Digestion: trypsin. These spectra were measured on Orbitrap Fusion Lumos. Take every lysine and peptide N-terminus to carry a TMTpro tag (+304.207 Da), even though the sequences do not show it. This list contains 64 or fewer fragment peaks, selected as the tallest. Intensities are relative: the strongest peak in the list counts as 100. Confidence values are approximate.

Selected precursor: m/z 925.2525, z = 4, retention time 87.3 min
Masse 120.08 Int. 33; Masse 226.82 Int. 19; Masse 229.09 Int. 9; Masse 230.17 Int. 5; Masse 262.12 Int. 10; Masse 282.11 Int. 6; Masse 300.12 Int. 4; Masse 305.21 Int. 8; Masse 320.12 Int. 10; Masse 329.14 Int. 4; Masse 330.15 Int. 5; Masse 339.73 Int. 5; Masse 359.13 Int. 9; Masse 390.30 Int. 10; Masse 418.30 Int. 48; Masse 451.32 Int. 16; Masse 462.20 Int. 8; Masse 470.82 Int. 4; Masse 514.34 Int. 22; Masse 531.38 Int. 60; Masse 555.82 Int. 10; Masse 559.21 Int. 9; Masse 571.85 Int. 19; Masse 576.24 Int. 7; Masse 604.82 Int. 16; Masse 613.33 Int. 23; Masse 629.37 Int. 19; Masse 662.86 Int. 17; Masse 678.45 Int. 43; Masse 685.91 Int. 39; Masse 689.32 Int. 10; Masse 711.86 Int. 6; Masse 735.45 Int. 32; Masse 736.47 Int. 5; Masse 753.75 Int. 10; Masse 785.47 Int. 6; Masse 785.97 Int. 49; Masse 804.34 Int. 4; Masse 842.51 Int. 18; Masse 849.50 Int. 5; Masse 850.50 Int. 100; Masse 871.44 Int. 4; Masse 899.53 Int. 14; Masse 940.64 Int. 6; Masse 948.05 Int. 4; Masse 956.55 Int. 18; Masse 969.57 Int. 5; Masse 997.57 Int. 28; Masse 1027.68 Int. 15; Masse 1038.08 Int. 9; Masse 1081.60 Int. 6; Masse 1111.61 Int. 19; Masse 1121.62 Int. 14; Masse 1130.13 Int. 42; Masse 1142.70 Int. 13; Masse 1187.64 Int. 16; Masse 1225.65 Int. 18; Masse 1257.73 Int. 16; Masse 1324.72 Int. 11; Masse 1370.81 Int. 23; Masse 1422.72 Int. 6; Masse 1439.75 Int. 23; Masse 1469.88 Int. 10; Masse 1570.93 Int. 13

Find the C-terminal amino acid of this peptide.
Residue: lysine (K).

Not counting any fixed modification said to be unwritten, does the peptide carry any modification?
Modifications to report: none.

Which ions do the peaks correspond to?
m/z 451.32: y1
m/z 940.64: y3
m/z 470.82: y3^2+
m/z 1027.68: y4
m/z 514.34: y4^2+
m/z 1142.70: y5
m/z 571.85: y5^2+
m/z 1257.73: y6
m/z 629.37: y6^2+
m/z 1370.81: y7
m/z 685.91: y7^2+
m/z 1469.88: y8
m/z 735.45: y8^2+
m/z 1570.93: y9
m/z 785.97: y9^2+
m/z 842.51: y10^2+
m/z 899.53: y11^2+
m/z 956.55: y12^2+
m/z 1038.08: y13^2+
m/z 1081.60: y14^2+
m/z 1130.13: y15^2+
m/z 753.75: y15^3+
m/z 1187.64: y16^2+
m/z 418.30: b1
m/z 531.38: b2
m/z 678.45: b3
m/z 850.50: b5
m/z 997.57: b6
m/z 1111.61: b7
m/z 1225.65: b8
m/z 1324.72: b9
m/z 1439.75: b10
m/z 948.05: y12-17^2+
m/z 1121.62: y15-17^2+
m/z 1422.72: b10-17
m/z 390.30: a1
m/z 969.57: a6
m/z 229.09: NN internal
m/z 262.12: FN internal
m/z 282.11: DPS-18 internal
m/z 300.12: DPS internal
m/z 320.12: FGD internal
m/z 329.14: NVD internal
m/z 462.20: PSYN internal
m/z 576.24: PSYNN internal
m/z 689.32: PSYNNL internal
m/z 120.08: imm F
m/z 305.21: cleaved tag

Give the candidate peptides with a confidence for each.
ILFGDFNNVDPSYNNLTVLDDSGKK - 99%

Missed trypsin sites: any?
Missed sites: 1, after K24.

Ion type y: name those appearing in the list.
y1, y3, y4, y5, y6, y7, y8, y9, y10, y11, y12, y13, y14, y15 and y16.

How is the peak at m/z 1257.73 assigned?
The annotation at m/z 1257.73 is y6, which stands for the last 6 residues (DDSGKK), charge 1+.

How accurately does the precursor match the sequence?
The calculated m/z comes out at 925.2528, for an error of -0.3 ppm.